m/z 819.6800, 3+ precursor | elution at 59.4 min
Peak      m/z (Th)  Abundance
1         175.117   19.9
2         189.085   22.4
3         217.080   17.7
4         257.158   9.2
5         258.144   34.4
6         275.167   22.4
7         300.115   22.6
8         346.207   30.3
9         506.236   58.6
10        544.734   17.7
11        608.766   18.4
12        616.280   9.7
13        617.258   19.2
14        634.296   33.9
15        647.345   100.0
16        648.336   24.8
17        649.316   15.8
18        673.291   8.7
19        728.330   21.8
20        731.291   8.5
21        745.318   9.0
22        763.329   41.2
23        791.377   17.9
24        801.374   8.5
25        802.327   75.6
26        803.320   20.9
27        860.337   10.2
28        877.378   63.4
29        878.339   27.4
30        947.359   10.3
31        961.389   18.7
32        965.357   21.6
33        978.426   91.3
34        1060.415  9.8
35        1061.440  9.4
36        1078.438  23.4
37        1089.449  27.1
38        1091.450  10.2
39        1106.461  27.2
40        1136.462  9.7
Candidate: DTTSDKDDSLGSQ[Deamidated]QTNEQC[Carbamidomethyl]AQK, 0.60; or DTTSDKDDSLGSQQ[Deamidated]TNEQC[Carbamidomethyl]AQK, 0.30; or DTTSDKDDSLGSQQTNEQC[Carbamidomethyl]AQK selected as M+1, 0.05
Source protein: Nuclear autoantigen Sp-100 (SP100, P23497)
Location: 220-241
Taxon: Homo sapiens
Measured neutral mass: 2456.018 Da
Peaks accounted for, taking the likeliest candidate:
| m/z | ion |
|---|---|
| 275.167 | y2 +QK |
| 346.207 | y3 +A |
| 506.236 | y4 +C[Carbamidomethyl] |
| 634.296 | y5 +Q |
| 763.329 | y6 +E |
| 877.378 | y7 +N |
| 978.426 | y8 +T |
| 1106.461 | y9 +Q |
| 217.080 | b2 +DT |
| 878.339 | b8 |
| 965.357 | b9 +S |
| 1078.438 | b10 +L |
| 257.158 | y2-H2O |
| 258.144 | y2-NH3 |
| 617.258 | y5-NH3 |
| 745.318 | y6-H2O |
| 961.389 | y8-NH3 |
| 1089.449 | y9-NH3 |
| 544.734 | y9-H2O++ |
| 300.115 | b3-H2O |
| 860.337 | b8-H2O |
| 947.359 | b9-H2O |
| 1060.415 | b10-H2O |
| 1061.440 | b10-NH3 |
| 731.291 | b14-H2O++ |
| 189.085 | a2 |

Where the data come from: Taxon: Homo sapiens. Conditions of this sample: material: glioblastoma cell line cells. The method of fragmentation was HCD.